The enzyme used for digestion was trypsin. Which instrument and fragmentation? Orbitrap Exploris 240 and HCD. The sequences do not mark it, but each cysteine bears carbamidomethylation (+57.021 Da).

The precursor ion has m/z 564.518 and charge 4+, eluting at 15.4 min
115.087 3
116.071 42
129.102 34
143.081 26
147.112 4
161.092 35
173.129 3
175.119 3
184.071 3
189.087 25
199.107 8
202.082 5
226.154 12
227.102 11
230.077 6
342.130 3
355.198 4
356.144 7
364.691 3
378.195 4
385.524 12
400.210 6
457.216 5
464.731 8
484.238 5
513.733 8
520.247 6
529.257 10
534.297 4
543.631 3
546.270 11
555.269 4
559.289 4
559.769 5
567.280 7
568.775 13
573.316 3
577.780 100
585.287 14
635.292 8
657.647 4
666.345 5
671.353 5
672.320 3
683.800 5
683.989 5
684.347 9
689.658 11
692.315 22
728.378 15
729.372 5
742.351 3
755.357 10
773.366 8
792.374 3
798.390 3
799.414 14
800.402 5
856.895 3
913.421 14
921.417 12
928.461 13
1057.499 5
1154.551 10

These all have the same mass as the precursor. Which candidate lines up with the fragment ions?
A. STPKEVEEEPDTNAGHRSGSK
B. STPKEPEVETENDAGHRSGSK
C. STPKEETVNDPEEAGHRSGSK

STPKEETVNDPEEAGHRSGSK, candidate C. How many b and y ions does each candidate match? 12 for A, 12 for B and 24 for C.

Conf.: confident, 99%
Matched peaks: 147.11 is y1, 378.20 is y4, 534.30 is y5, 671.35 is y6, 728.38 is y7, 364.69 is y7 2+, 799.41 is y8, 400.21 is y8 2+, 928.46 is y9, 464.73 is y9 2+, 1057.50 is y10, 529.26 is y10 2+, 1154.55 is y11, 577.78 is y11 2+, 385.52 is y11 3+, 635.29 is y12 2+, 692.32 is y13 2+, 792.37 is y15 2+, 856.90 is y16 2+, 921.42 is y17 2+, 689.66 is y19 3+, 189.09 is b2, 672.32 is b6, 773.37 is b7, 129.10 is y1-H2O, 520.25 is y10-H2O 2+, 568.78 is y11-H2O 2+, 683.80 is y13-NH3 2+, 199.11 is b4-NH3 2+, 755.36 is b7-H2O, 161.09 is a2, 202.08 is ND-CO internal, 226.15 is PK internal, 227.10 is PE internal, 230.08 is ND internal, 342.13 is DPE internal, 355.20 is PKE internal, 356.14 is PEE internal, 484.24 is PKEE internal, 585.29 is PKEET internal